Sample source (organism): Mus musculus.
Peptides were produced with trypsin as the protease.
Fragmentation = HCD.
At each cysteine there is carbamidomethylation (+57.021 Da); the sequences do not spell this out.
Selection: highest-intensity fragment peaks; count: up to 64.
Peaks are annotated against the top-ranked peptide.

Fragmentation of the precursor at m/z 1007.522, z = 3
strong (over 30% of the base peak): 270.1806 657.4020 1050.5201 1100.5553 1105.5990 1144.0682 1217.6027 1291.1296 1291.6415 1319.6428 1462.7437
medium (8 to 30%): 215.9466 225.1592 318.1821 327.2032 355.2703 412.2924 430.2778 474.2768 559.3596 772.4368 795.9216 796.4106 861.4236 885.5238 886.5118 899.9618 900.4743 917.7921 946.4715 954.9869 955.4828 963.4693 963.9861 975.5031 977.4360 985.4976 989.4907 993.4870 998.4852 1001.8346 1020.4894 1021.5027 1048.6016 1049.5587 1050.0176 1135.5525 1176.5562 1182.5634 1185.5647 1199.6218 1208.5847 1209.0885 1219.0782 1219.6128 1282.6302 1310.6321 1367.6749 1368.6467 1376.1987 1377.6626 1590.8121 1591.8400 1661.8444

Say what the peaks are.
430.28 [y4], 657.40 [y6], 772.44 [y7], 885.52 [y8], 1105.60 [y10], 1462.74 [y13], 1590.81 [y14], 795.92 [y14^2], 1661.84 [y15], 899.96 [y16^2], 963.99 [y17^2], 1021.50 [y18^2], 1050.02 [y19^2], 1100.56 [y20^2], 1144.07 [y21^2], 1217.60 [y22^2], 1291.13 [y23^2], 1319.64 [y24^2], 1376.20 [y25^2], 917.79 [y25^3], 270.18 [b3], 1182.56 [b22^2], 954.99 [y17-18^2], 955.48 [y17-17^2], 1135.55 [y21-17^2], 1208.58 [y22-18^2], 1209.09 [y22-17^2], 1282.63 [y23-17^2], 1310.63 [y24-18^2], 1367.67 [y25-17^2], 1001.83 [precursor-17^3], 318.18 [LGF internal], 327.20 [GVLG internal], 1050.52 [y19^2 iso1], 1291.64 [y23^2 iso1]

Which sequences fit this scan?
#1 LGVLGFFSTGDQHAKGNWGYLDQVAALR - firm, 99%